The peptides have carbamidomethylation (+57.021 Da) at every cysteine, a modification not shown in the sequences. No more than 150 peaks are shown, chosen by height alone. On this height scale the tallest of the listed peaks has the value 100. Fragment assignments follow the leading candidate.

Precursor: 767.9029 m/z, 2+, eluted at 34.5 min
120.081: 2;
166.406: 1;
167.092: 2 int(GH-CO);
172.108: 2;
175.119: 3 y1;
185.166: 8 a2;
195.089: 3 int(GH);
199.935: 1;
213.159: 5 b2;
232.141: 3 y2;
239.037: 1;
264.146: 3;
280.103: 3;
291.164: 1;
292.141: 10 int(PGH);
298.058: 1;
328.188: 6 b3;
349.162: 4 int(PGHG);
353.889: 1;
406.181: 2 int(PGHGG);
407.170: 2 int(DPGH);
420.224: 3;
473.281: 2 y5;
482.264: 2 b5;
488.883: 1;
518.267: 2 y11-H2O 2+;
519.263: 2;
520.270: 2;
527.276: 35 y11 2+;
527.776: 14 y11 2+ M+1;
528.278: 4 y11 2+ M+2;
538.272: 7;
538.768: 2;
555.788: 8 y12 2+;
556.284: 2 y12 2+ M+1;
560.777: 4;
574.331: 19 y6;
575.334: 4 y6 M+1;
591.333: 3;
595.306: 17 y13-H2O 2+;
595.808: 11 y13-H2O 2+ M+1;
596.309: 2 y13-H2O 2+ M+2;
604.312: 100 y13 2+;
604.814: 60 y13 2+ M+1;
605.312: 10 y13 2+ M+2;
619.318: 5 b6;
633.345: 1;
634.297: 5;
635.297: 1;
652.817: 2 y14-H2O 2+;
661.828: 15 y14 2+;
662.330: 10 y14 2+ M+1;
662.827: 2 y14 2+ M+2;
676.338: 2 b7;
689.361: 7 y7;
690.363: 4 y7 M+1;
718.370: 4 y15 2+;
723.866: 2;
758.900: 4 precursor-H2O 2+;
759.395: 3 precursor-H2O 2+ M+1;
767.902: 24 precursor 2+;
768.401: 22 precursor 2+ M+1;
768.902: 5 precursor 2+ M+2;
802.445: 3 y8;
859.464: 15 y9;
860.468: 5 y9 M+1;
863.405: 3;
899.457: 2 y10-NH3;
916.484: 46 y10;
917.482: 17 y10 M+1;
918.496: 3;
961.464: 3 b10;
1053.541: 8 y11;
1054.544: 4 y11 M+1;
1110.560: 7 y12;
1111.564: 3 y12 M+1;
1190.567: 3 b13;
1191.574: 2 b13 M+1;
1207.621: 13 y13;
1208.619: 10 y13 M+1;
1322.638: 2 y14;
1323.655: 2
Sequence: VLDPGHGGIDTGAIGR
Confidence: very high, 99%
Modified residues: none | Monoisotopic mass: 1533.7900 Da | Precursor error: +0.8 ppm | Protein: N-acetylmuramoyl-L-alanine amidase AmiA (amiA, P36548) | Residues: 60-75 | Taxon: Escherichia coli | Order not shown by the fragments: G12-A13

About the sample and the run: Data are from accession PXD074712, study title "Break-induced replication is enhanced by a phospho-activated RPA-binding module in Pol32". The study covers Escherichia coli and Saccharomyces cerevisiae. Sample details: material: recombinant Trx-Pol32 RBM (aa 248-264) fusion protein expressed in E. coli; treatment: in vitro kinase reaction with TAP-tagged Cka2. Protease: trypsin. These are HCD spectra acquired on Orbitrap Exploris 480.